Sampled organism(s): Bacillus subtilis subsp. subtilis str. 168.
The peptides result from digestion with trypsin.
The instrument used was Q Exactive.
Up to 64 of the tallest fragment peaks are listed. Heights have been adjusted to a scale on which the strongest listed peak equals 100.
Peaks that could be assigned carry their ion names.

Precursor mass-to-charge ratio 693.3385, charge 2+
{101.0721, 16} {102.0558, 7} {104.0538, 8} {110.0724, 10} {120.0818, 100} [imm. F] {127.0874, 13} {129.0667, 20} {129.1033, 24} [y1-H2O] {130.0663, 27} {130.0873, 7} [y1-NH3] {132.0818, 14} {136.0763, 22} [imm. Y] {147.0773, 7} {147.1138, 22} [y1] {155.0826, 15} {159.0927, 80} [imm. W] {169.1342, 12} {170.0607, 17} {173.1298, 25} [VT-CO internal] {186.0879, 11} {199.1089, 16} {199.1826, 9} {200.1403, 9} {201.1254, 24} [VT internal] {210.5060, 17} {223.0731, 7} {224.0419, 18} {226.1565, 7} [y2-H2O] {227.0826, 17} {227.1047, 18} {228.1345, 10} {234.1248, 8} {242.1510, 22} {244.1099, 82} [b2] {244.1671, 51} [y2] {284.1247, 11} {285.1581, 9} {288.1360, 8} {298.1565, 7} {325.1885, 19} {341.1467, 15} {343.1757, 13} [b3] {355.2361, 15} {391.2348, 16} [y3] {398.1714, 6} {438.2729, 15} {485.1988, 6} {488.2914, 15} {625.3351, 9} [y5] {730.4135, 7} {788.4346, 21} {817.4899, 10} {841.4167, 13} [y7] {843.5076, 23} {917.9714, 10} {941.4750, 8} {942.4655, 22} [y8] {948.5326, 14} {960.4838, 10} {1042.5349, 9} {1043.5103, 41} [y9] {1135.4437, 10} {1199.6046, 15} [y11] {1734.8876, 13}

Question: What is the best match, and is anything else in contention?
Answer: WGVTTSQ(+0.98)AYFPK - 0.98

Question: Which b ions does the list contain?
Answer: b2 and b3.

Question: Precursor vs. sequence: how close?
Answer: Using the theoretical m/z of 693.3404, one obtains an error of -2.8 ppm.

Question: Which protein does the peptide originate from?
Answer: Uncharacterized ABC transporter ATP-binding protein YkpA (ykpA, O31716), residues 378 to 389.